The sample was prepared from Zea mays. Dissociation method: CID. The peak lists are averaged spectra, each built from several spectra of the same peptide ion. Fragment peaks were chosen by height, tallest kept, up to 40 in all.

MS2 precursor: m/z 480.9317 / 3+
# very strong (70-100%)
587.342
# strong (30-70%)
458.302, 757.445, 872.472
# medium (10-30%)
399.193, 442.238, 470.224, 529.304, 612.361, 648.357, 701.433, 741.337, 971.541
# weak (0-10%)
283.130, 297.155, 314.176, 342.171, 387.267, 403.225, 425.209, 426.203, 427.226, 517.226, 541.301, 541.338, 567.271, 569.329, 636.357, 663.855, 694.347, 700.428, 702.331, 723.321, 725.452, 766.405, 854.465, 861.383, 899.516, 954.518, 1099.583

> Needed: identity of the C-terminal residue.
It is arginine (R).

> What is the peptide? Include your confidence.
1. AAAGAGAVDGLEAVLR (99%)

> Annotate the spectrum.
587.342: y5
458.302: y4
872.472: y8
757.445: y7
470.224: b7
399.193: b6
442.238: a7
971.541: y9
741.337: b10
569.329: y5-H2O
700.428: y6
342.171: b5
387.267: y3
854.465: y8-H2O
541.301: y11-H2O++
723.321: b10-H2O
954.518: y9-NH3
314.176: a5
1099.583: y11

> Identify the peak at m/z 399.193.
Ion: b6. m/z: 399.193. Corresponds to the first 6 residues (AAAGAG), charge 1+.

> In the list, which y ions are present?
y3, y4, y5, y6, y7, y8, y9 and y11.

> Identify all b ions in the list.
b5, b6, b7 and b10.